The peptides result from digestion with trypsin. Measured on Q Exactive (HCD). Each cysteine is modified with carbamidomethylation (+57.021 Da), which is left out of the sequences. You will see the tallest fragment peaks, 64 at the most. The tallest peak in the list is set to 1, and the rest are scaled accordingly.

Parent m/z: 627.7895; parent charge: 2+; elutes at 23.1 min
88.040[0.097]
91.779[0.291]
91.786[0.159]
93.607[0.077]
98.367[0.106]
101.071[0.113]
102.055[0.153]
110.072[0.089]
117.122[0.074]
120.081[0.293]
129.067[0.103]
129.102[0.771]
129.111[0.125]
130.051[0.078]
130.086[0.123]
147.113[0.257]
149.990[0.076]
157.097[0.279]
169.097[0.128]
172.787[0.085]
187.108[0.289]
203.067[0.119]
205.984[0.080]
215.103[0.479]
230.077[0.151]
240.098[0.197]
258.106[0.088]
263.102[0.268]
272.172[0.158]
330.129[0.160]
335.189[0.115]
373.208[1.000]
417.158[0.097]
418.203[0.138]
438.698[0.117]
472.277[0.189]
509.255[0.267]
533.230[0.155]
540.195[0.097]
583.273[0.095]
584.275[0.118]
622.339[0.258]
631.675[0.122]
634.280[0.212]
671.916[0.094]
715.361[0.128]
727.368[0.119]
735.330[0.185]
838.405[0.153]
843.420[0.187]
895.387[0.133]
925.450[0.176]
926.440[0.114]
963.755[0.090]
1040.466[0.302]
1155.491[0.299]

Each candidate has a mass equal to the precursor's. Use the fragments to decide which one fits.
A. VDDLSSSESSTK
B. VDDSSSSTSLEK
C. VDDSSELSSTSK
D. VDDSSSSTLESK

Answer: C, VDDSSELSSTSK.

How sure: confident, 99%
Explained peaks: y1 147.113 | y3 335.189 | y5 509.255 | y6 622.339 | y8 838.405 | y9 925.450 | y10 1040.466 | y11 1155.491 | b2 215.103 | b3 330.129 | b4 417.158 | y1-H2O 129.102 | y1-NH3 130.086 | a2 187.108 | Imm-D 88.040 | Imm-E 102.055